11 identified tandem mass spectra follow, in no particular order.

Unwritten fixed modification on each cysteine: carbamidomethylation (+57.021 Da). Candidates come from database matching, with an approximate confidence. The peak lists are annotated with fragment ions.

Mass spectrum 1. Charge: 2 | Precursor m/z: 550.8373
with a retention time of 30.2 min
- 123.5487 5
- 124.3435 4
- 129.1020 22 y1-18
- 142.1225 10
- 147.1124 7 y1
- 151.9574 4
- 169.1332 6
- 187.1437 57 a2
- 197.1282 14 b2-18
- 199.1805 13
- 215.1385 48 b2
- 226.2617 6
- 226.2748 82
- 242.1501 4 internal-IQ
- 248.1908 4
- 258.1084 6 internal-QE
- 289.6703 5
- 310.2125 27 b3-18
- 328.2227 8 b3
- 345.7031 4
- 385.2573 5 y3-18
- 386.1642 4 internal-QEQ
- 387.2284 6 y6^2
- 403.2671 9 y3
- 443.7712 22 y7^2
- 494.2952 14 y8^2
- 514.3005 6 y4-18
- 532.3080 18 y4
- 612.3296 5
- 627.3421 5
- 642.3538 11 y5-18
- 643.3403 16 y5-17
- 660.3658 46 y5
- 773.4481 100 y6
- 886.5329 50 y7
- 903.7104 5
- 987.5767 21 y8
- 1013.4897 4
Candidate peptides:
1. LTIIQEQKK (confident)

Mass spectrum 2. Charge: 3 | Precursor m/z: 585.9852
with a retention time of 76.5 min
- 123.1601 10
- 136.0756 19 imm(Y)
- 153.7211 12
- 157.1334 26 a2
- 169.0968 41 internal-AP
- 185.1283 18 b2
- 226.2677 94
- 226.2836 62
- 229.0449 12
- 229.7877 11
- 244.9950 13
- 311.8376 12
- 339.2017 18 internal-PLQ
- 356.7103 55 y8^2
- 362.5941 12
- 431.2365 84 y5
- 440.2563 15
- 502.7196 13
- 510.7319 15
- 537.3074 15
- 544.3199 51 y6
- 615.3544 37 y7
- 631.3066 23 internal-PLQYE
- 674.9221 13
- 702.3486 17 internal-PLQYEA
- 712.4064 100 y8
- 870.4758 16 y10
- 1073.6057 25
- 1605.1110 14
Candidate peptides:
1. LAPLQYEASAPALGGAAR (probable)

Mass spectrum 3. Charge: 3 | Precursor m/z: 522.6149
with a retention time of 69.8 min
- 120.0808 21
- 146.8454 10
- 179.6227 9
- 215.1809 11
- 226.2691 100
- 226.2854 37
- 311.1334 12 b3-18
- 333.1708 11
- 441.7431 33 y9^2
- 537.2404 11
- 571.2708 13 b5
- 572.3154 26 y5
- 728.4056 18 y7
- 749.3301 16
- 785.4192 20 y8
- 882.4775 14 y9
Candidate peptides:
1. EAQELLPGGVNSPVR (probable)

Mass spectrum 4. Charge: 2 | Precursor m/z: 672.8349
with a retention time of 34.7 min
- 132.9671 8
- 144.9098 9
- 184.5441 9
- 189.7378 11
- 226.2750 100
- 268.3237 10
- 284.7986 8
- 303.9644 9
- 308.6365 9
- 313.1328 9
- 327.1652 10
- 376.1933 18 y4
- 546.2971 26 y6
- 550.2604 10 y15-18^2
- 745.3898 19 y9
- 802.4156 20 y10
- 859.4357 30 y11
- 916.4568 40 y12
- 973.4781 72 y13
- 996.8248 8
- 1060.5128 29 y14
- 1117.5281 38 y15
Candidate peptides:
1. GGIGSGGGGAGAGIGGSR (confident)

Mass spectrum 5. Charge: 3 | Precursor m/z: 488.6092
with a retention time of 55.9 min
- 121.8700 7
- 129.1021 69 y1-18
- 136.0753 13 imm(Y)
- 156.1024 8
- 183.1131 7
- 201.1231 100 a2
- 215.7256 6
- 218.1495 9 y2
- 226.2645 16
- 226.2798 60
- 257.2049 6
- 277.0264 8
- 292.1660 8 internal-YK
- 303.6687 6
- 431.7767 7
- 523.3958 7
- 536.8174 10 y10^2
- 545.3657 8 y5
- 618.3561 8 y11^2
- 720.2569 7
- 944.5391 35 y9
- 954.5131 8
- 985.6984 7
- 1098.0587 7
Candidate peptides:
1. DIYKPNSTITIAK (probable)

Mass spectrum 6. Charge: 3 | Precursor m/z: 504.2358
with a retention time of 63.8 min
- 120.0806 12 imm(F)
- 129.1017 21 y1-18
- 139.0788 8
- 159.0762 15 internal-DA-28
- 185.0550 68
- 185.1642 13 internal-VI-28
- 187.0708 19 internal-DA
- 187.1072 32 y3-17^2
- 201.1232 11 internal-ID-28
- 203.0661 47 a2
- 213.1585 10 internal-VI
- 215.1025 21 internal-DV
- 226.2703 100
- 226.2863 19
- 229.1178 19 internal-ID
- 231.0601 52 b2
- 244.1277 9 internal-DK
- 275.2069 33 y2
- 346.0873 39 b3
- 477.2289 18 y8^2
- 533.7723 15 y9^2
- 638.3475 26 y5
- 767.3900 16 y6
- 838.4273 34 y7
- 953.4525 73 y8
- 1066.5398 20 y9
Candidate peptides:
1. DDDVIDAEFTDKK (confident)

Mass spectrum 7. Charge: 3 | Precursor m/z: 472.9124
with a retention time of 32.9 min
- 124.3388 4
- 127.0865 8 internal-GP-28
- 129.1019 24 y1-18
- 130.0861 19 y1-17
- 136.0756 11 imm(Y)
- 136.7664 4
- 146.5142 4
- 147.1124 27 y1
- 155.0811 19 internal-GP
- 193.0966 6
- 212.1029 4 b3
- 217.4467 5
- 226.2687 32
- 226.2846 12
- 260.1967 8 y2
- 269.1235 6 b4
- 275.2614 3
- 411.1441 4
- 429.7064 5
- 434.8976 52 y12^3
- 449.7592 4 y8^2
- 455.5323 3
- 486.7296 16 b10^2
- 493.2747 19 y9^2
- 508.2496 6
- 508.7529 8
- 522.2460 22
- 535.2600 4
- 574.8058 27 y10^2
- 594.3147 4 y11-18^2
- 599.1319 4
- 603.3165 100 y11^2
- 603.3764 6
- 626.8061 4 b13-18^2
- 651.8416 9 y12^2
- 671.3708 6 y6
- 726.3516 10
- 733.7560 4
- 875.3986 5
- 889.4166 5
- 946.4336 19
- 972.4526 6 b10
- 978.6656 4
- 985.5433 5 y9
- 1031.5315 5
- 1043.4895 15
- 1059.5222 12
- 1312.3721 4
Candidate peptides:
1. GGPGYSARPENALK (confident)

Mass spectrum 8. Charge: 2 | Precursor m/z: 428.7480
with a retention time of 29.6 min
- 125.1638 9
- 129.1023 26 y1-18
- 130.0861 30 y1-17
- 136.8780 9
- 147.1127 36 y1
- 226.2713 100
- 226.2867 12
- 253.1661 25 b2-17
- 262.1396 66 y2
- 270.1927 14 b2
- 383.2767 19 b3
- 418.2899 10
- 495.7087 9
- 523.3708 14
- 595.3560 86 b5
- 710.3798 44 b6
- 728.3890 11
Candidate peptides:
1. IRIPDDK (confident)

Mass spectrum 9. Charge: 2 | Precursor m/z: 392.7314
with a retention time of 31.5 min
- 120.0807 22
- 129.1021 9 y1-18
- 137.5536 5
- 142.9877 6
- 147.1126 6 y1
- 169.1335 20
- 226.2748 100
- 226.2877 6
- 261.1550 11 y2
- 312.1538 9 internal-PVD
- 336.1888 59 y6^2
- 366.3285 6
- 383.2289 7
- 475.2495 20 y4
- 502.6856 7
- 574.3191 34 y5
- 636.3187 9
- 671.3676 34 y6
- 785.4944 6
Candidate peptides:
1. IPVDVNK (confident)

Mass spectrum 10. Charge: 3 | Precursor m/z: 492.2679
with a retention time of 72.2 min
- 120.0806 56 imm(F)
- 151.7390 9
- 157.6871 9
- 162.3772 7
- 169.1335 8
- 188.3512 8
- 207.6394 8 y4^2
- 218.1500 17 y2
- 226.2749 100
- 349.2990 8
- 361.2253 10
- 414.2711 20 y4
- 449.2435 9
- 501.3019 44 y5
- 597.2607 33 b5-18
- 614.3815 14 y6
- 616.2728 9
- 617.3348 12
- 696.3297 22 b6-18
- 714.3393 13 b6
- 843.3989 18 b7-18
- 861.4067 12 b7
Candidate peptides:
1. EDVRDVFISPVAK (probable)

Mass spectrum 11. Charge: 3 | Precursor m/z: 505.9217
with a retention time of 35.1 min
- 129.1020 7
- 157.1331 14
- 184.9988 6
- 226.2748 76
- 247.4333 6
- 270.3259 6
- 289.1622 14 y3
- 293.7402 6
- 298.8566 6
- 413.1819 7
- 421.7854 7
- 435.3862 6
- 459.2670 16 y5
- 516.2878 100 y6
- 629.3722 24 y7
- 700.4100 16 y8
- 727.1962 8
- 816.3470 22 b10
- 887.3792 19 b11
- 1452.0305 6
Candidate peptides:
1. GGGKDTGGGEALGGLGGR (probable)

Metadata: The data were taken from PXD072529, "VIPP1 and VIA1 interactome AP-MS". Organisms in this study: Synechocystis sp. PCC 6803 and Chlamydomonas reinhardtii. Peptides were produced with trypsin as the protease. Fragmentation was carried out by HCD.